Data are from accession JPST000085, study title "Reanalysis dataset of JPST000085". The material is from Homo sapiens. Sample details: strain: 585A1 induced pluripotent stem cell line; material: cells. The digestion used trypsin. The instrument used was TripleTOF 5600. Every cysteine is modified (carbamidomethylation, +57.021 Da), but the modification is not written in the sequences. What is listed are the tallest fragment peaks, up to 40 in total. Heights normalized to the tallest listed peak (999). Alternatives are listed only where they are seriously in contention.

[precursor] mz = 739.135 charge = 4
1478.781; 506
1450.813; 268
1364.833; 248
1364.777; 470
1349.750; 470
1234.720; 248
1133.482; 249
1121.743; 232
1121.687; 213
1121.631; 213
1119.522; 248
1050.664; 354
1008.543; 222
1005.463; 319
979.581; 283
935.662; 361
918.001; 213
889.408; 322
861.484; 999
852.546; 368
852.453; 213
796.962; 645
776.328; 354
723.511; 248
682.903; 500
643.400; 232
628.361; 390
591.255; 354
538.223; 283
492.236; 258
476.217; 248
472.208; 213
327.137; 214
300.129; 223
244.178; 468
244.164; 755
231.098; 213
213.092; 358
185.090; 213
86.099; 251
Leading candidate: ETLPDSGFSANIEDINEADLVRPLLPK [very likely, 90%]
Mods: none
Molecular formula: C130H209N33O45
Calculated mass: 2952.5080 Da
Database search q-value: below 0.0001
Source protein: Protein SON (SON, P18583)
Taxon: Homo sapiens
Order taken from the database: E1-T2, L3-A10, D14-I15, N16-E17, D19-L25, P26-K27
Peak assignments:
1478.781; 506 "none"
1450.813; 268 "none"
1364.833; 248 "none"
1364.777; 470 "y12+"
1349.750; 470 "none"
1234.720; 248 "none"
1133.482; 249 "none"
1121.743; 232 "none"
1121.687; 213 "y10+"
1121.631; 213 "none"
1119.522; 248 "none"
1050.664; 354 "y9+"
1008.543; 222 "none"
1005.463; 319 "b10+"
979.581; 283 "none"
935.662; 361 "none"
918.001; 213 "y16++"
889.408; 322 "none"
861.484; 999 "y15++"
852.546; 368 "none"
852.453; 213 "none"
796.962; 645 "y14++"
776.328; 354 "none"
723.511; 248 "none"
682.903; 500 "y12++"
643.400; 232 "none"
628.361; 390 "none"
591.255; 354 "none"
538.223; 283 "none"
492.236; 258 "none"
476.217; 248 "none"
472.208; 213 "none"
327.137; 214 "none"
300.129; 223 "none"
244.178; 468 "none"
244.164; 755 "y2+"
231.098; 213 "b2+"
213.092; 358 "none"
185.090; 213 "none"
86.099; 251 "immonium L/I"